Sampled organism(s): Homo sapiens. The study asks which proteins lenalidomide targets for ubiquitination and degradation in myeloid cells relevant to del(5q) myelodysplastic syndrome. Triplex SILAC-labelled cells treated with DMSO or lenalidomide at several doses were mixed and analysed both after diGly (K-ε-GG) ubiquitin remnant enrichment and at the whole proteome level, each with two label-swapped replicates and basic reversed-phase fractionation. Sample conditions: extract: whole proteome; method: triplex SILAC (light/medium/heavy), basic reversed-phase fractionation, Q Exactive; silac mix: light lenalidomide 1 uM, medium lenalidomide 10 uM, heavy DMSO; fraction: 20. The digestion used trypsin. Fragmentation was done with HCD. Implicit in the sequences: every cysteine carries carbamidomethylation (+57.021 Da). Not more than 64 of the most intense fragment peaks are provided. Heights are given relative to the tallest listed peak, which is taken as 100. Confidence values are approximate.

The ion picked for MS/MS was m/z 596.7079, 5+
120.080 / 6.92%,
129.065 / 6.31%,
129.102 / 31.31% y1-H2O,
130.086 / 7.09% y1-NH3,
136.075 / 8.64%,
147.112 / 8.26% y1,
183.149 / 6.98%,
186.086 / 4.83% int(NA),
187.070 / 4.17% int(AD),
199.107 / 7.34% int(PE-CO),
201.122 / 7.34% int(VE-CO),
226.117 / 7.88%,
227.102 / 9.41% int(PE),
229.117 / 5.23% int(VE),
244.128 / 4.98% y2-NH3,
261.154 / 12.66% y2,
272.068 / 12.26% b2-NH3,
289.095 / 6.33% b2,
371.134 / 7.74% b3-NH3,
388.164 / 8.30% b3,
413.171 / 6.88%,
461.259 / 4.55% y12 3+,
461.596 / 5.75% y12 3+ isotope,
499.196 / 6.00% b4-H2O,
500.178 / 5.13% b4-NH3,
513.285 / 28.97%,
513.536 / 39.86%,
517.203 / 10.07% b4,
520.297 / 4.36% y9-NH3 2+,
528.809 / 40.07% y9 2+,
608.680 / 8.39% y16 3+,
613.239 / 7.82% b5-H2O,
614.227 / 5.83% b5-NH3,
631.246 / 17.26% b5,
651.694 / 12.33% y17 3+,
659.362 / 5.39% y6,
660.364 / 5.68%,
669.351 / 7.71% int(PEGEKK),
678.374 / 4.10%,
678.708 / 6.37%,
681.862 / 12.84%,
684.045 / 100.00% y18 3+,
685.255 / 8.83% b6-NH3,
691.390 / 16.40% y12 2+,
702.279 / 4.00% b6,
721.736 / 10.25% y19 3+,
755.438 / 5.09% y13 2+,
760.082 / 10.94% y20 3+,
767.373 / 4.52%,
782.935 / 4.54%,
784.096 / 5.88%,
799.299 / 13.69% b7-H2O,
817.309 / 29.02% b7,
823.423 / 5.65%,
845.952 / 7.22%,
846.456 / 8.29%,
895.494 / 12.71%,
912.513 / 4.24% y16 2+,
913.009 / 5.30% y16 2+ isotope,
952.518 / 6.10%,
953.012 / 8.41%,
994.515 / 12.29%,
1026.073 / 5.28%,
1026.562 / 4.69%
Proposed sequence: QCVENADLPEGEKKPIDQRLEGIVNK
Match probability: 0.99
Modifications: only the fixed ones
Chemical formula: C126H211N37O44S
Backbone bonds with an ion: 15 of 25
From protein: 26S proteasome non-ATPase regulatory subunit 1 (PSMD1, Q99460)
Measured neutral mass: 2978.503 Da